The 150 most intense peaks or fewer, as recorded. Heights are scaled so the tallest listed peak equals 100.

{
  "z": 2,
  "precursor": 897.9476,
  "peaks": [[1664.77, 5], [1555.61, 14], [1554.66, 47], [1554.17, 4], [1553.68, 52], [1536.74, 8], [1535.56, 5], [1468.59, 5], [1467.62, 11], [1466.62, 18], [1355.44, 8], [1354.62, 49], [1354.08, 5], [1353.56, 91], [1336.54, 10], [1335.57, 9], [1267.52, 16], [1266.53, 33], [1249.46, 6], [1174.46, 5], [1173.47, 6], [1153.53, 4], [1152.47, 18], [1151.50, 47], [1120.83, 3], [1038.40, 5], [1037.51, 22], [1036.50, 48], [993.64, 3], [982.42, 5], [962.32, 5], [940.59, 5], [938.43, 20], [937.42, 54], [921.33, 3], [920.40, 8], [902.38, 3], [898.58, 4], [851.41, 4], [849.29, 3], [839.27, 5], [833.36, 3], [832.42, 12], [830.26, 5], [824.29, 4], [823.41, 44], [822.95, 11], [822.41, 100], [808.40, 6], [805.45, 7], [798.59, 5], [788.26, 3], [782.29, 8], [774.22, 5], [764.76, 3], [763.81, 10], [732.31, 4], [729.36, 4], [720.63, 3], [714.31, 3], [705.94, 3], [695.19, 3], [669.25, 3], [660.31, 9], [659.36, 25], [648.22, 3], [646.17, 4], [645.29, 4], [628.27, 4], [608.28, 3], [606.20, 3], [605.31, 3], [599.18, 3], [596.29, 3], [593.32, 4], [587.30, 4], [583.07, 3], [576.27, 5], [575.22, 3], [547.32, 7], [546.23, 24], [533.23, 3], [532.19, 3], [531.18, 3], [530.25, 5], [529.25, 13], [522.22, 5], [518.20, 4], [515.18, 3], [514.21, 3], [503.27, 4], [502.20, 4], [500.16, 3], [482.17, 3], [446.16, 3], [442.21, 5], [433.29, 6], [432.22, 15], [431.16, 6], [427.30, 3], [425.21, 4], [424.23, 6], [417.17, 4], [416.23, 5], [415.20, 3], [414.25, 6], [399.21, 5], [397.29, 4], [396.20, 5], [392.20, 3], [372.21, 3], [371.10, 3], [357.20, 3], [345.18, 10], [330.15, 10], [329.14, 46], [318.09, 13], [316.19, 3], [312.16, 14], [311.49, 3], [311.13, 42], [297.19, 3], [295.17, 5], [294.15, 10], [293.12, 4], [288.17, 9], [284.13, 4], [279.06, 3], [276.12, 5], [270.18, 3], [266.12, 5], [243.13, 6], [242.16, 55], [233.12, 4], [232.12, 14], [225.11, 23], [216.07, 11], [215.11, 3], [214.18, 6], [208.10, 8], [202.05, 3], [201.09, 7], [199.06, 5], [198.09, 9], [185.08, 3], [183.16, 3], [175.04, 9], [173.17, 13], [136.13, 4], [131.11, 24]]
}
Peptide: IQSISDDVDYLNSIGR [firm, 99%]
Modifications: none; Elemental formula: C76H123N21O29; Theoretical neutral mass: 1793.8796 Da; Precursor error: +0.6 ppm; Share of listed intensity explained: 57%; From protein: Band 7 protein (Tery_0314, Q119N4); Protein positions: 215-230; Precursor neutral mass: 1793.881 Da; Order not fixed by the main ion series: I1-Q2
Matched peaks: y7 (822.41), y12 (1353.56), b2 (242.16), y8 (937.42), y14 (1553.68), y9 (1036.50), y10 (1151.50), b3 (329.14), b3-H2O (311.13), y11 (1266.53), y6 (659.36), y5 (546.23), b2-NH3 (225.11), y9 isotope (1037.51), y8 isotope (938.43), y13 (1466.62), y10 isotope (1152.47), y11 isotope (1267.52), y4 (432.22), y2 (232.12), b5 (529.25), y15-H2O^2 (832.42), y13 isotope (1467.62), y3 (345.18), y12-NH3 (1336.54), y12-H2O or a12 (1335.57), y1 (175.04), y6 isotope (660.31), y8-NH3 (920.40), y14-NH3 (1536.74), y5 isotope (547.32), y7-NH3 (805.45), b4-H2O (424.23), b5 isotope (530.25), y15-NH3 (1664.77), b4 (442.21), Y immonium (136.13), y8-NH3 isotope (921.33)

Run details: The biological source of the sample is Trichodesmium erythraeum IMS101. For digestion, trypsin was used. Acquisition instrument: Orbitrap Fusion. Fragment tolerance: 0.5 m/z.